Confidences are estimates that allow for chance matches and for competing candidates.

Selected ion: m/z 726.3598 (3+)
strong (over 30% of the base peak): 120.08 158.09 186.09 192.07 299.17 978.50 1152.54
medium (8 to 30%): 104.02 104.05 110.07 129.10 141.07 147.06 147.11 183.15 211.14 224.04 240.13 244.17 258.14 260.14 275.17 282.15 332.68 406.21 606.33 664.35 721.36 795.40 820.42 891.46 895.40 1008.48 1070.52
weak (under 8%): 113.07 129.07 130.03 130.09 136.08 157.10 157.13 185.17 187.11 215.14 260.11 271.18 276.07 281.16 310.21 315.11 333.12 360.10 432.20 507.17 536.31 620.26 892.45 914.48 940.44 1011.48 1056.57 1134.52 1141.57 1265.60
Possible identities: {"RHIQEMFAGVIDDEFIEK": "90%"}
Mods: none
Backbone bonds with an ion: 7 of 17
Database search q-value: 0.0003
Source protein: Heme-based aerotactic transducer HemAT (hemAT, O07621)
Taxon: Bacillus subtilis
Measured neutral mass: 2176.058 Da
What each peak is: 104.05 M immonium; 110.07 H immonium; 120.08 F immonium; 129.10 y1-H2O; 130.09 y1-NH3; 147.11 y1; 258.14 y2-H2O; 260.14 y4-NH3 2+; 332.68 b5 2+; 536.31 y4; 664.35 b5; 795.40 b6; 895.40 y7; 1008.48 y8; 1070.52 b9

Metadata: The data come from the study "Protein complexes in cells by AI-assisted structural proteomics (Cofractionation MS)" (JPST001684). The sample was obtained from Bacillus subtilis subsp. subtilis str. 168. Conditions of this sample: strain: 168. enzyme=trypsin. Tandem mass spectra were obtained on Q Exactive.